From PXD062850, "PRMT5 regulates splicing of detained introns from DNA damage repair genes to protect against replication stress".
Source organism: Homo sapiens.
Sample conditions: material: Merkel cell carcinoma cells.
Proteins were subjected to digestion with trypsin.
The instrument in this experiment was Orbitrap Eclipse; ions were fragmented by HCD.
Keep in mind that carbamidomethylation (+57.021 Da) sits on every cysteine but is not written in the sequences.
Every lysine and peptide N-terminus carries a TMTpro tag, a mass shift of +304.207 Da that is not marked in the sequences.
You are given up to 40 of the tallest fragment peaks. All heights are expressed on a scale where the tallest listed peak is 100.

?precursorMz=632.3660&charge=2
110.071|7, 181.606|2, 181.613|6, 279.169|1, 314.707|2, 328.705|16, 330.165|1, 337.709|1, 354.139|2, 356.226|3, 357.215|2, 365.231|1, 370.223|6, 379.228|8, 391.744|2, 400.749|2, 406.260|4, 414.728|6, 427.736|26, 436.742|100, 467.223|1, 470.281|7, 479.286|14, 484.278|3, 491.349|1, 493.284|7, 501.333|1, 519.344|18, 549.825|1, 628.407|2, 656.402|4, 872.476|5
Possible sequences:
1) TLHTDILF | 99%
Precursor error: -1.6 ppm
Share of listed intensity explained: 76%
Backbone bonds with an ion: 7 of 7
Organism: Homo sapiens
Precursor neutral mass: 1262.717 Da
Cleavage: one end was not made by the enzyme
Residues whose order the peaks leave open: none
Annotation:
110.071|7 [imm. H], 181.606|2 [n/a], 181.613|6 [n/a], 279.169|1 [y2], 314.707|2 [n/a], 328.705|16 [n/a], 330.165|1 [internal-TDI], 337.709|1 [n/a], 354.139|2 [internal-HTD], 356.226|3 [n/a], 357.215|2 [n/a], 365.231|1 [n/a], 370.223|6 [b4-H2O²⁺], 379.228|8 [b4²⁺], 391.744|2 [n/a], 400.749|2 [n/a], 406.260|4 [b1], 414.728|6 [n/a], 427.736|26 [b5-H2O²⁺], 436.742|100 [b5²⁺], 467.223|1 [internal-LHTD], 470.281|7 [n/a], 479.286|14 [n/a], 484.278|3 [b6-H2O²⁺], 491.349|1 [a2], 493.284|7 [b6²⁺], 501.333|1 [b2-H2O], 519.344|18 [b2], 549.825|1 [b7²⁺], 628.407|2 [a3], 656.402|4 [b3], 872.476|5 [b5]